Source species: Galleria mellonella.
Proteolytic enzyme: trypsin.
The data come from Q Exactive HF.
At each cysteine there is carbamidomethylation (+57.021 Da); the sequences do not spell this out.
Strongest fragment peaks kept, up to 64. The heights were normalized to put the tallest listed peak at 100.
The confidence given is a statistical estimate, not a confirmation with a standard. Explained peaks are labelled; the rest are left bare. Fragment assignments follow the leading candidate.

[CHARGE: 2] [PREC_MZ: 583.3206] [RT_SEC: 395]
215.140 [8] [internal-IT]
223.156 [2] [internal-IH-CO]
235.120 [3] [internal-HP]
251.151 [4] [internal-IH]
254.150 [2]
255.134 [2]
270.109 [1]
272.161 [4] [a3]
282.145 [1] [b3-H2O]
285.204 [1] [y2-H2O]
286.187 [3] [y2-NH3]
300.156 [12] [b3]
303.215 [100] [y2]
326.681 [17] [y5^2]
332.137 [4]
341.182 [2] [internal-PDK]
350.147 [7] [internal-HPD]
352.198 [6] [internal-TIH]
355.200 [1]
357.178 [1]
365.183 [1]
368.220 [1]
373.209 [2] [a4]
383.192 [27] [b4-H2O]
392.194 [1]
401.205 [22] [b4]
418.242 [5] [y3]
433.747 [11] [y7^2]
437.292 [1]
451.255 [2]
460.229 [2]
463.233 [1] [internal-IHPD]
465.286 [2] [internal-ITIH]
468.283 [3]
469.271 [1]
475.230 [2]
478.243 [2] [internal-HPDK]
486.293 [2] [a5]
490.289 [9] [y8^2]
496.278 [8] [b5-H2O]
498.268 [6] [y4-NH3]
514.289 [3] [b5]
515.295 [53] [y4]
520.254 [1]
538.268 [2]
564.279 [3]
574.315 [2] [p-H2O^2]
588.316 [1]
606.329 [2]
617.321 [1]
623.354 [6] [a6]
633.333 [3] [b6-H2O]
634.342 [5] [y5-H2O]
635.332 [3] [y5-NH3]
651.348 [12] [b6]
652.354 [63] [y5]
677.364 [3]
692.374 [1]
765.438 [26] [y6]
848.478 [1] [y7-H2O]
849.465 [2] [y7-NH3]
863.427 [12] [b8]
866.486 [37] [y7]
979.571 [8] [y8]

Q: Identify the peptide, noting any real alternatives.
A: GEITIHPDKR
Conf.: almost certain
Other candidates: n/a